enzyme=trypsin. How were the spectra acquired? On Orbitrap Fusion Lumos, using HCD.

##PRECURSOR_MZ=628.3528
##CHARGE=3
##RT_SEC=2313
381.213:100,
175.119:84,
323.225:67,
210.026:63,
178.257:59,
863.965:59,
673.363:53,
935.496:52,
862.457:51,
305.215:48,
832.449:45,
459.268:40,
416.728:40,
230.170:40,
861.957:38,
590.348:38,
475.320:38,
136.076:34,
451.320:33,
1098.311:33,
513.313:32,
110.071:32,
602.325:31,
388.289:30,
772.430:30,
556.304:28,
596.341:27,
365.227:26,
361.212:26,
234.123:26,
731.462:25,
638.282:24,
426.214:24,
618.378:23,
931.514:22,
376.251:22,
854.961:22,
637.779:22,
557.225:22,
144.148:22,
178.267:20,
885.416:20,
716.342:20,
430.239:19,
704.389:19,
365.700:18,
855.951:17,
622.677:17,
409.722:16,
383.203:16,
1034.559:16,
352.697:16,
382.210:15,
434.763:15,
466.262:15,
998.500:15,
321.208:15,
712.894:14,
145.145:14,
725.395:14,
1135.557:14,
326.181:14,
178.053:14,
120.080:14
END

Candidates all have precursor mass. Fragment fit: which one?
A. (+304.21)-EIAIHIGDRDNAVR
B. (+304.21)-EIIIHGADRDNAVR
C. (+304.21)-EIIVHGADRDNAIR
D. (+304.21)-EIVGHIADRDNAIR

Select A ((+304.21)-EIAIHIGDRDNAVR).

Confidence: 0.99
What each peak is: 175.119: y1+, 459.268: y4+, 365.700: y6++, 725.395: y13++, 618.378: b3+, 731.462: b4+, 434.763: b5++, 712.894: b10++, 854.961: b13++, 885.416: y8-NH3+, 998.500: y9-NH3+, 1135.557: y10-NH3+, 704.389: b10-NH3++, 622.677: precursor-NH3+++, 110.071: imm(H), 305.215: intact tag